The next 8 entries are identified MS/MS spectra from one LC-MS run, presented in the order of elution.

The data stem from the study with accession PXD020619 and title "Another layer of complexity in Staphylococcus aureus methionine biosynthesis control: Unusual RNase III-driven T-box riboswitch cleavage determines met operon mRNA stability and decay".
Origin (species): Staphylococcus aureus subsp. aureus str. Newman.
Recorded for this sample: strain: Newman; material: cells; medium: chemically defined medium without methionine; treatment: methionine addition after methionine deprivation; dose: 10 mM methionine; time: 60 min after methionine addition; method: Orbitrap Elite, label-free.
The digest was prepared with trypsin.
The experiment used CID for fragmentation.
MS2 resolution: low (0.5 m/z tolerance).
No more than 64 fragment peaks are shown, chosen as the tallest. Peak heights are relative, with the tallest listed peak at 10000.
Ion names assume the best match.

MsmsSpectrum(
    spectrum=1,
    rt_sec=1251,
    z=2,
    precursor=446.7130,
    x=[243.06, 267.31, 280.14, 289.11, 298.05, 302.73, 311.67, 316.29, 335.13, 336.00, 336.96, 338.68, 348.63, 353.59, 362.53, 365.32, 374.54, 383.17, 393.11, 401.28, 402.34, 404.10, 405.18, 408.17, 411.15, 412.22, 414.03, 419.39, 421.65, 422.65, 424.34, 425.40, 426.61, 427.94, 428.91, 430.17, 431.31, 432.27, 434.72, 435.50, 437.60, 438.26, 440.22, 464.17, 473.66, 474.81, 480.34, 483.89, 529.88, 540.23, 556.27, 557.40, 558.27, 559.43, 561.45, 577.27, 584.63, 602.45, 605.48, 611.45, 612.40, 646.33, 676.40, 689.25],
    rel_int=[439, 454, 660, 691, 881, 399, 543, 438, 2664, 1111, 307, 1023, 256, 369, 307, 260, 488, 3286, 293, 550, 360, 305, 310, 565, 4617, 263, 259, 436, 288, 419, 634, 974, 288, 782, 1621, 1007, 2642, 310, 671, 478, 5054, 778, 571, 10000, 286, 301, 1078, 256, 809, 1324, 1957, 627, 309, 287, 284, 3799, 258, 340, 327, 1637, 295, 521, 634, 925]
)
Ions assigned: 298.05: b3-H2O, 335.13: y2, 338.68: y5^2+, 411.15: b4-H2O, 412.22: b4-H2O 13C, 437.60: parent-H2O^2+, 464.17: y3, 540.23: b5-H2O, 577.27: y4, 676.40: y5
Suggested sequence: ESVIEC(cam)R
Probability correct: 0.95
Modifications: carbamidomethylation on C6
Matched intensity: 46%

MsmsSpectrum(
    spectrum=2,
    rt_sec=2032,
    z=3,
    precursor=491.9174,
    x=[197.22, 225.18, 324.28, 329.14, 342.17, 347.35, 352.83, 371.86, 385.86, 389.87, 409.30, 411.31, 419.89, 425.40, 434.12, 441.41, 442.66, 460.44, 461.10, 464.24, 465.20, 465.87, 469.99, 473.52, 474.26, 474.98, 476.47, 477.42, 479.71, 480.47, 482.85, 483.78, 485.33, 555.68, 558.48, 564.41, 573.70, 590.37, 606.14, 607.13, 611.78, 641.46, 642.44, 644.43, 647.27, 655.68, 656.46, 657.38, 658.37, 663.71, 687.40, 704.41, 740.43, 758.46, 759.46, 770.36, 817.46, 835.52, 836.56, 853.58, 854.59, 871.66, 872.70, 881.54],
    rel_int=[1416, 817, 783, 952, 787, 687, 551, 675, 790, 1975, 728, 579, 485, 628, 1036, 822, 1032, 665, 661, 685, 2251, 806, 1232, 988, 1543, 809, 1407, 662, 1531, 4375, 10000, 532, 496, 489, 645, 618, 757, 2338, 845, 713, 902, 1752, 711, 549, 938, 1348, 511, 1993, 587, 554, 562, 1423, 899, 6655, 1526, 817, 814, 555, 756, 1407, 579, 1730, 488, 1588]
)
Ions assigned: 329.14: b5^2+ or y3-H2O, 347.35: y3, 352.83: y6^2+, 385.86: b6^2+, 409.30: y7^2+, 442.66: b7^2+, 476.47: y4, 564.41: b9^2+, 590.37: y5, 657.38: b5, 658.37: b5 13C, 704.41: y6, 770.36: b6, 817.46: y7
Suggested sequence: YNHIELNNEVTK
Probability correct: 0.99
Modifications: none
Matched intensity: 19%

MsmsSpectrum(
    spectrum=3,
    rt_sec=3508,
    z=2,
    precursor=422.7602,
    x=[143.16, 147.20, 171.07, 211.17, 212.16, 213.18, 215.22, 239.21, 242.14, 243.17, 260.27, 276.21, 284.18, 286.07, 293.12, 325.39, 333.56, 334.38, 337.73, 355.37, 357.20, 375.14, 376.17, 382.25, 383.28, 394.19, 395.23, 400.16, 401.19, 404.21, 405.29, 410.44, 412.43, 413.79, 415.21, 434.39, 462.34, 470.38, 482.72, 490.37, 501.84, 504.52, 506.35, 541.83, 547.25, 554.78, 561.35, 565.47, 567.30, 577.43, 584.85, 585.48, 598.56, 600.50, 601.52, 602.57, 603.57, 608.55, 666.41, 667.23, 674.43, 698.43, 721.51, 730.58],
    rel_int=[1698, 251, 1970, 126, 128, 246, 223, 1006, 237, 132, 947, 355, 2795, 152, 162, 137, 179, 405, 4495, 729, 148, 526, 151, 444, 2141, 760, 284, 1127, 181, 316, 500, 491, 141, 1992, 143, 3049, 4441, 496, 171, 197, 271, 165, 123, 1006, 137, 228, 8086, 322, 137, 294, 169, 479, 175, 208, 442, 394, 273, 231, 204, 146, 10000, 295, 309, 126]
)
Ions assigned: 143.16: a2, 147.20: y1, 171.07: b2, 242.14: y2-H2O, 260.27: y2, 284.18: b3, 337.73: y6^2+, 375.14: y3, 376.17: y3 13C, 383.28: b4, 413.79: parent-H2O^2+, 462.34: y4, 470.38: b5, 561.35: y5, 585.48: b6, 674.43: y6, 698.43: b7
Suggested sequence: GLLVSDIK
Probability correct: 0.99
Modifications: none
Matched intensity: 70%

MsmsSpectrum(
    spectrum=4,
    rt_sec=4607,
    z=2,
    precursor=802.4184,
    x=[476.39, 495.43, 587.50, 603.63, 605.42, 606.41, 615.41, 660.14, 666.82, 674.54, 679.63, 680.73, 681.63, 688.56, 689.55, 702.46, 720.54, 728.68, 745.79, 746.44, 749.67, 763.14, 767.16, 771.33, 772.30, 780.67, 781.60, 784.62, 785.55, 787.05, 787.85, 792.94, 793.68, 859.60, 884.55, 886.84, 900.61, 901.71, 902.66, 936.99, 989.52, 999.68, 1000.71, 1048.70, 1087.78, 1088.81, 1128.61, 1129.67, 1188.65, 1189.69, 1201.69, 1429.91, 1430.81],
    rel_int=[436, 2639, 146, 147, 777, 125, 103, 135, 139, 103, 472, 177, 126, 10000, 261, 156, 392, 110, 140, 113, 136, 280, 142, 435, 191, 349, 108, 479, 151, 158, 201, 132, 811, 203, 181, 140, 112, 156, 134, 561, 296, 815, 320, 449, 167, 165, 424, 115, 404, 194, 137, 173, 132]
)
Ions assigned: 476.39: y4, 495.43: y8^2+, 605.42: y5, 606.41: y5 13C, 679.63: y12-H2O^2+, 688.56: y12^2+, 720.54: y6, 793.68: parent-H2O^2+, 859.60: y7-NH3, 989.52: y8, 999.68: b9, 1000.71: b9 13C, 1128.61: b10, 1129.67: b10 13C, 1188.65: y10-NH3, 1189.69: y10-NH3 13C
Suggested sequence: IDGITDLRDETSLR
Probability correct: 0.99
Modifications: none
Matched intensity: 72%

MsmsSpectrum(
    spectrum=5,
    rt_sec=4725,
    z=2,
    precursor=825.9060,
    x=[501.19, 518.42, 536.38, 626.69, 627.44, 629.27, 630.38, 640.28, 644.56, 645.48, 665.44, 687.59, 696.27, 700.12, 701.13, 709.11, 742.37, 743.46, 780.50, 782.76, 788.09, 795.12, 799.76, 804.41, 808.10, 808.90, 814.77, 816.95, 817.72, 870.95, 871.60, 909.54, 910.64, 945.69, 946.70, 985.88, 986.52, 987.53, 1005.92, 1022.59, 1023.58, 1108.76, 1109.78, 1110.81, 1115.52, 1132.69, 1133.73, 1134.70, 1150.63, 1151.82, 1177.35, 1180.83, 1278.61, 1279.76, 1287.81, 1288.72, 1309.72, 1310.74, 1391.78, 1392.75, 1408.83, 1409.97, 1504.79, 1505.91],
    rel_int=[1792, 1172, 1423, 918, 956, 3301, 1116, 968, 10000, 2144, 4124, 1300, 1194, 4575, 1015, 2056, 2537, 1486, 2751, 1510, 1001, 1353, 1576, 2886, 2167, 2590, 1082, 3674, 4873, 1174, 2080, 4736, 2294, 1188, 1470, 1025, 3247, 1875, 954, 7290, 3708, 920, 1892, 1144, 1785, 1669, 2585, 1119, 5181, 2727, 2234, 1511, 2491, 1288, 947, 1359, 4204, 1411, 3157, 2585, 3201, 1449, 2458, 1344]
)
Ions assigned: 501.19: b4, 518.42: y4-H2O, 536.38: y4, 629.27: b5, 630.38: b5 13C, 644.56: y10^2+, 665.44: y5, 709.11: y11^2+, 742.37: b6, 743.46: b6 13C, 780.50: y6, 782.76: y12^2+, 816.95: parent-H2O^2+, 871.60: b7, 909.54: y7, 910.64: y7 13C, 986.52: b8, 987.53: b8 13C, 1022.59: y8, 1023.58: y8 13C, 1115.52: b9, 1132.69: y9-H2O, 1150.63: y9, 1151.82: y9 13C, 1278.61: b10, 1279.76: b10 13C, 1287.81: y10, 1391.78: b11, 1392.75: b11 13C, 1504.79: b12, 1505.91: b12 13C
Suggested sequence: SFEHQIEDEYLLK
Probability correct: 0.99
Modifications: none
Matched intensity: 60%

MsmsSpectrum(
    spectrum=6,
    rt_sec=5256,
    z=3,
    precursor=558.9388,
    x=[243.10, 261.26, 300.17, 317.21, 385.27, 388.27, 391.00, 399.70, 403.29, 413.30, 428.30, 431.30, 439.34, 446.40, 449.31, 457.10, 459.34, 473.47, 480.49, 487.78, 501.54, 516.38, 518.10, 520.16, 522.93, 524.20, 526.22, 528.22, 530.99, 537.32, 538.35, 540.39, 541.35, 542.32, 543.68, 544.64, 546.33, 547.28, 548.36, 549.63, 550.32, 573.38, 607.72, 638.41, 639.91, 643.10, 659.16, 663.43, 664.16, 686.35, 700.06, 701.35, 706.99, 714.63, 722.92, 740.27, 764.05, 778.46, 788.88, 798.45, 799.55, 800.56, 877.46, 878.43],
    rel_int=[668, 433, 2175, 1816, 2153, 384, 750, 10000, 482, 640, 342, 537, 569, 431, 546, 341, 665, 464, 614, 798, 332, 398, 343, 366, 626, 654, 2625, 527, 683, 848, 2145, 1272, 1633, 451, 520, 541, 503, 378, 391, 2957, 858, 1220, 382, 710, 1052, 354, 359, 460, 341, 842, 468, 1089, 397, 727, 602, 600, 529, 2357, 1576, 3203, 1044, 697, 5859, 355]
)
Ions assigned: 399.70: y6^2+, 403.29: b3-H2O, 439.34: b7^2+, 449.31: y7^2+, 487.78: b8^2+, 538.35: y4, 550.32: b4, 663.43: b5, 701.35: y5, 778.46: b6, 798.45: y6, 799.55: y6 13C, 877.46: b7, 878.43: b7 13C
Suggested sequence: KYEELDVPYFTDR
Probability correct: 0.99
Modifications: none
Matched intensity: 43%

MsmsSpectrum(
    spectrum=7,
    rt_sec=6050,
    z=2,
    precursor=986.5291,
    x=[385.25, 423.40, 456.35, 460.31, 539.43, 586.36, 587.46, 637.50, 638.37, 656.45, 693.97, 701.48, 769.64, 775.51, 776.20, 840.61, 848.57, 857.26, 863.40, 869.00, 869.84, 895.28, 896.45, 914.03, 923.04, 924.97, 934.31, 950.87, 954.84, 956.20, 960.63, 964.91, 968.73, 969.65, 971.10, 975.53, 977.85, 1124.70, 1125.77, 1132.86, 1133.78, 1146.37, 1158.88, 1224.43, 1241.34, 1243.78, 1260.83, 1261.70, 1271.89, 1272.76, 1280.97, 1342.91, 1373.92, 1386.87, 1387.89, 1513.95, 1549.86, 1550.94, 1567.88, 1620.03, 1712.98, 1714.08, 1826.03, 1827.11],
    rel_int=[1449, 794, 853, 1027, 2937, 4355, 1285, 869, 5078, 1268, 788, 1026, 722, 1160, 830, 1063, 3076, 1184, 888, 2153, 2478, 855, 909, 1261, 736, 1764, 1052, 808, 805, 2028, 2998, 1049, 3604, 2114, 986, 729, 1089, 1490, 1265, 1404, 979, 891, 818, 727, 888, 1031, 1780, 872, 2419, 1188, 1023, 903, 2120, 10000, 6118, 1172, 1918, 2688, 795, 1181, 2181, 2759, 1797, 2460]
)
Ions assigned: 423.40: y3, 586.36: y4, 587.46: y4 13C, 693.97: b13^2+, 701.48: y5, 775.51: b14^2+ or y13-H2O^2+, 848.57: b8, 857.26: b15^2+, 869.84: y15^2+, 977.85: parent-H2O^2+, 1124.70: y9, 1125.77: y9 13C, 1243.78: a12, 1271.89: b12, 1272.76: b12 13C, 1386.87: b13, 1387.89: b13 13C, 1549.86: b14, 1550.94: y13-NH3, 1567.88: y13, 1712.98: b15, 1714.08: b15 13C, 1826.03: b16, 1827.11: b16 13C
Suggested sequence: AYGISSIRPNVIDYYLK
Probability correct: 0.99
Modifications: none
Matched intensity: 50%

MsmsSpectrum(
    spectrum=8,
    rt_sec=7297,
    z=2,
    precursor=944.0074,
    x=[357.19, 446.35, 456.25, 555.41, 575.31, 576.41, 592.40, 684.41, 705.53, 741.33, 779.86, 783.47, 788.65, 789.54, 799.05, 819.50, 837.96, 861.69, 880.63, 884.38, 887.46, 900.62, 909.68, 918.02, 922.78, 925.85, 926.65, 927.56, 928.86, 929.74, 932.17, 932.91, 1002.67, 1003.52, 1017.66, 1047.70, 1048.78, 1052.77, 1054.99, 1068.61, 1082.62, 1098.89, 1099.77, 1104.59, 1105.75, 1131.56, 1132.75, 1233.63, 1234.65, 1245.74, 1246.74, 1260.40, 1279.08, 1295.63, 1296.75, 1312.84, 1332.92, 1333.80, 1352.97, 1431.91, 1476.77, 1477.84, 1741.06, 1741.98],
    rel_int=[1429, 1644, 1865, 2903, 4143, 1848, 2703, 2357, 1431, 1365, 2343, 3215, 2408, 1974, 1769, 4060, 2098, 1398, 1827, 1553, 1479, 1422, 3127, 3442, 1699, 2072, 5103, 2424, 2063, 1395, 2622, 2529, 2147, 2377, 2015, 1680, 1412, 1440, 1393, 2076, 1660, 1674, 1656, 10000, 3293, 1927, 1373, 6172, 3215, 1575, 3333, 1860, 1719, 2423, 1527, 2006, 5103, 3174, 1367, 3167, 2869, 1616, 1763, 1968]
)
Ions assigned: 357.19: b3, 456.25: b4, 555.41: b5, 592.40: y5, 705.53: y6, 783.47: b7, 819.50: y7, 1047.70: y9, 1048.78: y9 13C, 1068.61: b10, 1104.59: y10, 1105.75: y10 13C, 1233.63: y11, 1234.65: y11 13C, 1295.63: b12, 1296.75: b12 13C, 1332.92: y12, 1333.80: y12 13C, 1431.91: y13, 1741.06: b16, 1741.98: b16 13C
Suggested sequence: VQEVVVEGDINLGQFLK
Probability correct: 0.90
Modifications: none
Matched intensity: 42%